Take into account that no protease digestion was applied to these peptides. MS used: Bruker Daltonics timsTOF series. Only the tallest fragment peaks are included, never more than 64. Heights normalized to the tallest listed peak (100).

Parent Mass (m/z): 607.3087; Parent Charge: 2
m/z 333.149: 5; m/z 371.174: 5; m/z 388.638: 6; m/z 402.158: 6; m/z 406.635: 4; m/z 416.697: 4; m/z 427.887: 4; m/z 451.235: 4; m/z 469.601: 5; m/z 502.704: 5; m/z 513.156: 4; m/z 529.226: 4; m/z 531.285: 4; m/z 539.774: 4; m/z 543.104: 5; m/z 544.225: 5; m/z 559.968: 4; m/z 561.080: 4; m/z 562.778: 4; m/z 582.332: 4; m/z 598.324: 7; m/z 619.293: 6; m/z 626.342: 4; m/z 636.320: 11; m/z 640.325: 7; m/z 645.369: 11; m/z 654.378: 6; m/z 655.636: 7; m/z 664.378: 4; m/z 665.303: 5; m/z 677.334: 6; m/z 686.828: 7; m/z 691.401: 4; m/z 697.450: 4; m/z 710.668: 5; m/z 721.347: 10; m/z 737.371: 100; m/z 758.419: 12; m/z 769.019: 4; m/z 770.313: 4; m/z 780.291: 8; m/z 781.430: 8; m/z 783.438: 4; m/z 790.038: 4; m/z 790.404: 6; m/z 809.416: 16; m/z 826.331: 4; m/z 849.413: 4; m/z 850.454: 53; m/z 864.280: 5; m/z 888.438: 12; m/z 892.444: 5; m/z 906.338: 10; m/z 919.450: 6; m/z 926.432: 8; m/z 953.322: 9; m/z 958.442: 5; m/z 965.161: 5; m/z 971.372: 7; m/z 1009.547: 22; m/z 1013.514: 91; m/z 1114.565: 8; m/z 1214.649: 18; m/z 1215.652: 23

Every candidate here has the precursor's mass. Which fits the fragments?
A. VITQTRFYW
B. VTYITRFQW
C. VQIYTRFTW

The answer is B. The counts of b and y ions that match are 2 for A, 7 for B and 2 for C.

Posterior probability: 90%
Peak identities: 333.149 [y(2)+], 598.324 [p-H2O++], 619.293 [y(4)-NH3+], 636.320 [y(4)+], 737.371 [y(5)+], 850.454 [y(6)+], 1009.547 [b(8)+], 1013.514 [y(7)+], 1114.565 [y(8)+]